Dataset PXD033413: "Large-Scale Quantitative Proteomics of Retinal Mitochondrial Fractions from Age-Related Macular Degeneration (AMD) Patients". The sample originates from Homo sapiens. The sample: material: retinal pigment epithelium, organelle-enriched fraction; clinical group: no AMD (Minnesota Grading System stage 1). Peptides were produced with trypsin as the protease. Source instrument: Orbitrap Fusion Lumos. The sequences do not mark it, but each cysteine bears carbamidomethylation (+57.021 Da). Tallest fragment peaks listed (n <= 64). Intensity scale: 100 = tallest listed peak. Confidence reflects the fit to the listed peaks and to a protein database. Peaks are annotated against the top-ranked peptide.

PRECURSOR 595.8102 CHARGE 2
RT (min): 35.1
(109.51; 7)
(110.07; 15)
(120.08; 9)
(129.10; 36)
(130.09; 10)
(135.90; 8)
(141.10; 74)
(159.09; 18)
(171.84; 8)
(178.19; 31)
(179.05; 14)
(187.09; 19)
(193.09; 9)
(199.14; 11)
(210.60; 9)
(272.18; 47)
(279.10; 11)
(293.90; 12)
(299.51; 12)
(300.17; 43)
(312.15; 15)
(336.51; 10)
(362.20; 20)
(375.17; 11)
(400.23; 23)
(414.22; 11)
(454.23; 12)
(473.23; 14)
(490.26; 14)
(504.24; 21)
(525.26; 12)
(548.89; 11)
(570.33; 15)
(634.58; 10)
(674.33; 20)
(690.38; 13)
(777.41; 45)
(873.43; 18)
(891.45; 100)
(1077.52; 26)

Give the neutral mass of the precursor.
1189.606 Da. Working: subtract the proton mass 1.00728 from the m/z, then multiply by 2.

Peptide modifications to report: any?
No, none to report.

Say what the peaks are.
129.10 -> y1-H2O, 130.09 -> y1-NH3, 159.09 -> Imm-W, 272.18 -> a2, 300.17 -> b2, 362.20 -> y3, 414.22 -> b3, 473.23 -> y4-NH3, 490.26 -> y4, 690.38 -> y6, 777.41 -> y7, 873.43 -> y8-H2O, 891.45 -> y8, 1077.52 -> y9

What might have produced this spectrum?
IWNSSLQTNK
Chance of being right: 0.99